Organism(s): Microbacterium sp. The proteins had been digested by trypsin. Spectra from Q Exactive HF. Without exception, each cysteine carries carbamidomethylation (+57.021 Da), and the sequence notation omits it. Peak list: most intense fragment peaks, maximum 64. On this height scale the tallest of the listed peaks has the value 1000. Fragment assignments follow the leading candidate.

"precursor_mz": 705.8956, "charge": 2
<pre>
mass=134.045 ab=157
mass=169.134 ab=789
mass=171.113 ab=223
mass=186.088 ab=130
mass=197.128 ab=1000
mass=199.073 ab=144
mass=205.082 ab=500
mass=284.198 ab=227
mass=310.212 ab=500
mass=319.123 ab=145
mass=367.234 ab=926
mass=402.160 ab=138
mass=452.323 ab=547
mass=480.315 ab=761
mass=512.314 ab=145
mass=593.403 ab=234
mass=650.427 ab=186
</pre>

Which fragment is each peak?
y1 +D = 134.045; y2 +A = 205.082; y3 +N = 319.123; b2 +LG = 171.113; b3 +I = 284.198; b5 +PV = 480.315; b6 +I = 593.403; b7 +G = 650.427; y4-H2O = 402.160; a5 = 452.323; internal IPV = 310.212; internal GIPV = 367.234

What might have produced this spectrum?
  LGIPVIGILDTNAD (very high, 99%)

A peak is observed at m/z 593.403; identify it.
Peak at m/z 593.403, assigned b6: the first 6 residues (LGIPVI), charge 1+.

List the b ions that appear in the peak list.
b2, b3, b5, b6 and b7.

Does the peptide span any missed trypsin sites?
No site was missed.